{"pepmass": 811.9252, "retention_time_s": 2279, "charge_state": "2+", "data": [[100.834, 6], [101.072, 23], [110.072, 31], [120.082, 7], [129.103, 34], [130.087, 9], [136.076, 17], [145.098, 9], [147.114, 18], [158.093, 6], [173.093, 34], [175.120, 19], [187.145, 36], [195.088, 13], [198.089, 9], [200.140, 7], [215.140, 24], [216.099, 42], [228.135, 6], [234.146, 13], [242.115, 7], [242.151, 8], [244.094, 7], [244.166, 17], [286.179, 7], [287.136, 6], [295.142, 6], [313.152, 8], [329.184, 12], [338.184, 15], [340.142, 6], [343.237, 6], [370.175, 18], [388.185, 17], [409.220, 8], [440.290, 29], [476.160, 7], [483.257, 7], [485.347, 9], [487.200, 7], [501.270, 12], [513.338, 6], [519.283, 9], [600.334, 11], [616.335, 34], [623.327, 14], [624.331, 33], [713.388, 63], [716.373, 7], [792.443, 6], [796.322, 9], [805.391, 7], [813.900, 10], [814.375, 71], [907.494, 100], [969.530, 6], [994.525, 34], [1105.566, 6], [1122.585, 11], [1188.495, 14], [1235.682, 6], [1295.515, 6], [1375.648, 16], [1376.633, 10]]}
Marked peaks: immonium Q (101.072); y_1-H2O (129.103); y_1-NH3 (130.087); a_2 (145.098); y_1 (147.114); b_2 (173.093); b_3-H2O (242.115); internal ASQ (287.136); internal QSP-H2O (295.142); internal QSP (313.152); internal SQL (329.184); b_4-H2O (370.175); b_4 (388.185); b_5-H2O (483.257); b_5 (501.270); y_5 (519.283); y_6 (616.335); y_7 (713.388); y_9 (907.494); y_10 (994.525); y_11-NH3 (1105.566); y_11 (1122.585)
Peptide matches:
1. TASQLQSPPPPPSSTK (prob. 0.99)
Elemental formula: C70H115N19O25 | Precursor mass error: +2.9 ppm | Bonds covered: 9 of 15 | Protein match: Lipid-binding protein (PIL1, A0A1D8PDD1) | Order not fixed by the main ion series: T1-A2, S3-Q4, P12-T15

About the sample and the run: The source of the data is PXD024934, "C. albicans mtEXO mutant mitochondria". The origin of the sample is Candida albicans. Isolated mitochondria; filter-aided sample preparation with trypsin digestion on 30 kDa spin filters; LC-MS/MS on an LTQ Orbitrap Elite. Sample details: material: isolated mitochondria; extract: FASP trypsin digest. Protease for the digest: trypsin. MS/MS on LTQ Orbitrap Elite, fragmentation by HCD.